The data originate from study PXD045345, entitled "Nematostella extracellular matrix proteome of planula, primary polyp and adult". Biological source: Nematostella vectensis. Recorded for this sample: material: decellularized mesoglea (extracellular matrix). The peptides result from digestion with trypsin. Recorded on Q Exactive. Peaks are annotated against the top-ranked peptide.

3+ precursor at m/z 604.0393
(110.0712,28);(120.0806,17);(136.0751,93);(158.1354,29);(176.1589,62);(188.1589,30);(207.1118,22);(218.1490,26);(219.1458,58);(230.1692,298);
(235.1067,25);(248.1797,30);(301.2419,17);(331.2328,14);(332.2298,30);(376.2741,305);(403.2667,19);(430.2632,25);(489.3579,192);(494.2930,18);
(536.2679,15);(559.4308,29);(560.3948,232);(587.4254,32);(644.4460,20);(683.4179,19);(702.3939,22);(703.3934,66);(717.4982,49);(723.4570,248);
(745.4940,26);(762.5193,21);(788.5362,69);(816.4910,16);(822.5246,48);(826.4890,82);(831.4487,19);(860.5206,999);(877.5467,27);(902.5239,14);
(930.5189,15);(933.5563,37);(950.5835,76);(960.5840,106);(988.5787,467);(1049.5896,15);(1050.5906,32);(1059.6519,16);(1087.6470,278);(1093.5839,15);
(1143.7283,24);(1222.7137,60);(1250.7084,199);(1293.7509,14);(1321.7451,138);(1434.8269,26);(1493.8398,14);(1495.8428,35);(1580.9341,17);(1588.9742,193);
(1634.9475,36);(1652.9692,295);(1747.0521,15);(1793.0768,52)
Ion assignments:
376.2741  y1+
489.3579  y2+
560.3948  y3+
723.4570  y4+
822.5246  y5+
950.5835  y6+
587.4254  b1+
644.4460  b2+
745.4940  b3+
860.5206  b4+
988.5787  b5+
1087.6470  b6+
1250.7084  b7+
1321.7451  b8+
1434.8269  b9+
933.5563  y6-NH3+
559.4308  a1+
717.4982  a3+
960.5840  a5+
1059.6519  a6+
1222.7137  a7+
1293.7509  a8+
207.1118  internal YA-CO
235.1067  internal YA
136.0751  immonium Y
230.1692  intact tag
Candidate peptides:
1. [+229.1629]-K[+229.1629]GTDQVYAIK[+229.1629]: secure
Calculated monoisotopic mass: 1809.0969 Da
Error: -0.4 ppm
Measured neutral mass: 1809.096 Da
Order taken from the database: none